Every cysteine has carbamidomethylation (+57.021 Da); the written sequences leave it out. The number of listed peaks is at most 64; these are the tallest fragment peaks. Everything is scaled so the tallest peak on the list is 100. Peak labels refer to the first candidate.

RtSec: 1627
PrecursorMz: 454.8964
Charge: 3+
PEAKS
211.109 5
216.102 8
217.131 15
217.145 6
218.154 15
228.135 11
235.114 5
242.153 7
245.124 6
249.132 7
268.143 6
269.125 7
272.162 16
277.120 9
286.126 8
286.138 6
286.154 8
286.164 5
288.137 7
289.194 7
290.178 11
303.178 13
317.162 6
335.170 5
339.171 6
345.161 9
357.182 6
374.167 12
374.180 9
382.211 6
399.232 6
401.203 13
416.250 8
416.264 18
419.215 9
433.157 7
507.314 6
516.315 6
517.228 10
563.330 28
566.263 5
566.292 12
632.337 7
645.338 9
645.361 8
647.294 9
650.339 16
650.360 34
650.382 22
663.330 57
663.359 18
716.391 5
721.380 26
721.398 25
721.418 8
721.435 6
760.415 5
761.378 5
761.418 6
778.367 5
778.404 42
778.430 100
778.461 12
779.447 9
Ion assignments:
218.15  y_2
272.16  y_3-NH3
289.19  y_3
516.32  y_5
645.36  y_6
647.29  b_6
716.39  y_7
Shortlist:
1. LPM(ox)GMTAENLAAK | uncertain, 45%
2. LPMGM(ox)TAENLAAK | uncertain, 45%
From protein: 3-ketoacyl-CoA thiolase, mitochondrial (Acaa2, Q8BWT1)
Taxon: Mus musculus
Neutral mass: 1361.667 Da

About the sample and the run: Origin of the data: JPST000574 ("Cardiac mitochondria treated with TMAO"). Sample: Mus musculus. The study asks whether trimethylamine N-oxide (TMAO), elevated when brown adipose tissue fails in heart failure, impairs cardiac mitochondria. Cardiac mitochondrial fractions from wild-type mice infused with TMAO or PBS were separated by SDS-PAGE; each lane was cut into 7 gel sections and each section digested and injected in duplicate. The sample: run type: fraction series; material: cardiac mitochondria; extract: SDS-PAGE in-gel tryptic digest. Protein digestion was performed with trypsin. Instrument: TripleTOF 5600.